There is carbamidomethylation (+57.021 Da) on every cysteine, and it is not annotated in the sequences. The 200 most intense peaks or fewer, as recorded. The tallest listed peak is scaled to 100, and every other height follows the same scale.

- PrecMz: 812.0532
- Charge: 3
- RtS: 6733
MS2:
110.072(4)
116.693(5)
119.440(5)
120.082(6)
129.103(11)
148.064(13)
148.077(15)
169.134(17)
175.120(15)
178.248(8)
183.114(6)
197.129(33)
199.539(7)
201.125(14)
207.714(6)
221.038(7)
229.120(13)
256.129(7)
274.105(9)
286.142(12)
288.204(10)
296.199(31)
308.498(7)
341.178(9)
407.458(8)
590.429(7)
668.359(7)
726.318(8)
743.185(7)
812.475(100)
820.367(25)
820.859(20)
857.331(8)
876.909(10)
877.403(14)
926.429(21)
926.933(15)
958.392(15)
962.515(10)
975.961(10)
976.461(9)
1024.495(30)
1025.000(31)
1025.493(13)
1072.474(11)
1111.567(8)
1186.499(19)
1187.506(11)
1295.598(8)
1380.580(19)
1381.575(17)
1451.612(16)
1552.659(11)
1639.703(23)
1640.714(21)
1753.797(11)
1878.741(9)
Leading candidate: LDGTPVVISTAGHDLTCAQYCR (firm, 99%)
Modifications: only the fixed ones
Chemical formula: C102H164N30O35S2
Precursor error: -1.6 ppm
Matched intensity: 61%
Backbone bonds with an ion: 14 of 21
Assignments: y1 (175.120); y6 (857.331); y7 (958.392); y9 (1186.499); y11 (1380.580); y12 (1451.612); y12 2+ (726.318); y13 (1552.659); y14 (1639.703); y14 2+ (820.367); y15 2+ (876.909); y16 2+ (926.429); y17 2+ (975.961); y18 2+ (1024.495); b2 (229.120); b3 (286.142); a2 (201.125); PV-CO internal (169.134); PV internal (197.129); GTP internal (256.129); DGT internal (274.105); PVV internal (296.199); imm(H) (110.072); y15 2+ M+1 (877.403); y16 2+ M+1 (926.933); y17 2+ M+1 (976.461); y18 2+ M+1 (1025.000); y18 2+ M+2 (1025.493); y9 M+1 (1187.506); y11 M+1 (1381.575); y14 M+1 (1640.714)

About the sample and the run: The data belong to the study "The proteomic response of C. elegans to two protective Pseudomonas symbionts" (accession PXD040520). The origin of the sample is Caenorhabditis elegans. Sample conditions: material: whole body; genotype: wild type; treatment: Pseudomonas lurida MYb11; time: 12 h post L4 (young adult); medium: peptone-free medium plates. Proteolysis was carried out with trypsin. Recorded with HCD fragmentation (instrument: Orbitrap Fusion Lumos).